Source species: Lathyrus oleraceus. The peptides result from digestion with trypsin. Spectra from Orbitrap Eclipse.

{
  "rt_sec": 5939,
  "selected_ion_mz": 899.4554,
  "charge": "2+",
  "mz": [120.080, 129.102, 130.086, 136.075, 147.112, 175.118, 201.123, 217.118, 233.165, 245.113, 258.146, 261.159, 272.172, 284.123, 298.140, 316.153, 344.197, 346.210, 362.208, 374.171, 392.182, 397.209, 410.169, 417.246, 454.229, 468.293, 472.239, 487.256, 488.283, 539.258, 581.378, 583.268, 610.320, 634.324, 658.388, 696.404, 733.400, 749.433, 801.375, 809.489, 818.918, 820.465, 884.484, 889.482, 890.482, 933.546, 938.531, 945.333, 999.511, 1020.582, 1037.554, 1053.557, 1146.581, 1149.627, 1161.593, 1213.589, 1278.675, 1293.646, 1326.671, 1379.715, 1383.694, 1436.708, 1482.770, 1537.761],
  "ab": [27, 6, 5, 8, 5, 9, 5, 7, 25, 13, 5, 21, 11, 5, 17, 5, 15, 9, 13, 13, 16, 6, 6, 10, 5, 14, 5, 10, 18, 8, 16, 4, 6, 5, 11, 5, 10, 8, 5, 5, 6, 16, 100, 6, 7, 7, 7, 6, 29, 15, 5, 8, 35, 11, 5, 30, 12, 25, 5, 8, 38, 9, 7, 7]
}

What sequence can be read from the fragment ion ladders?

Precursor m/z 899.4554, charge 2+, neutral mass 1796.896 Da.

y ions in order from the C-terminus, measured from water plus a proton (19.018):
y1 175.118: +156.100 = R
y2 272.172: +97.054 = P
y4 468.293: +196.121 = possibly P + V (order not shown)
y5 581.378: +113.085 = L/I
y6 696.404: +115.026 = D
y7 809.489: +113.085 = L/I
y8 938.531: +129.042 = E
y9 1053.557: +115.026 = D
y10 1213.589: +160.032 = C(+57.02)
y11 1326.671: +113.082 = L/I
y12 1383.694: +57.023 = G
y13 1482.770: +99.076 = V
Delta mass, final y ion to intact peptide (MH+): 315.13 = possibly E + W (order not shown)

The b series goes from the N-terminus, and its starting value is a proton (1.007):
b? 316.153: +315.146 = a stretch of undetermined residues
b? 472.239: +156.086 = possibly R, or G + V (order not shown)

Putting the steps together: [315.146 Da]VGLC(+57.02)DELDL[196.121 Da]PR. This is not a full sequence. Leu and Ile weigh the same, so both are written L.

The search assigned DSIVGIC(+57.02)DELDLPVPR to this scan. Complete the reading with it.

- DSI: calculated 315.143, observed 315.146
- PV: calculated 196.121, observed 196.121
Peptide mass: 1796.898 Da (calculated).

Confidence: firm, 99%
Identified fragments: 175.118 [y1], 272.172 [y2], 298.140 [b3-H2O], 316.153 [b3], 397.209 [b4-H2O], 454.229 [b5-H2O], 468.293 [y4], 472.239 [b5], 581.378 [y5], 696.404 [y6], 809.489 [y7], 938.531 [y8], 1053.557 [y9], 1213.589 [y10], 1326.671 [y11], 1383.694 [y12], 1482.770 [y13]